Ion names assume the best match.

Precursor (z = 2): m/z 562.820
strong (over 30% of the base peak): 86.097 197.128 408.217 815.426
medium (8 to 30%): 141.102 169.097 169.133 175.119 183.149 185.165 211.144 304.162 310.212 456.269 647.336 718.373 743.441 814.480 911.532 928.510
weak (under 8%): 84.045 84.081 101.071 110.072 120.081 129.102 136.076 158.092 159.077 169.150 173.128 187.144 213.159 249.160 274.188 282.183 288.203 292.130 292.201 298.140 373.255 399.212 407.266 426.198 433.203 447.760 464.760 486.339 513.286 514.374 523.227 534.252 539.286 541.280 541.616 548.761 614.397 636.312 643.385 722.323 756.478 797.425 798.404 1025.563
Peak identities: 84.045 (immonium E-H2O), 86.097 (immonium L/I), 141.102 (int(PA-CO)), 158.092 (y1-NH3), 169.097 (int(PA)), 169.133 (a2), 175.119 (y1), 183.149 (int(PL-CO)), 197.128 (b2), 211.144 (int(PL)), 282.183 (int(LPA)), 292.201 (b3-H2O), 304.162 (y2), 310.212 (b3), 399.212 (y7-H2O++), 407.266 (b4), 408.217 (y7++), 433.203 (y3), 464.760 (y8++), 513.286 (y9++), 534.252 (y4), 647.336 (y5), 718.373 (y6), 798.404 (y7-NH3), 815.426 (y7), 928.510 (y8), 1025.563 (y9)
Interpretation: VPLPALTEER (0.99)
Formula: C50H85N13O16
Observed mass: 1123.625 Da

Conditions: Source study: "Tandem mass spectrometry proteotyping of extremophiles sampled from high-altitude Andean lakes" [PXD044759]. Cells grown in liquid culture; proteins loaded on SP3 beads, reduced, alkylated and trypsin-digested; peptides analysed by shotgun LC-MS/MS on a Q Exactive HF. Sample conditions: organism: unclassified Chromatiaceae bacterium; strain: isolate SS13; material: cells. The digest was prepared with trypsin. Measured on Q Exactive HF.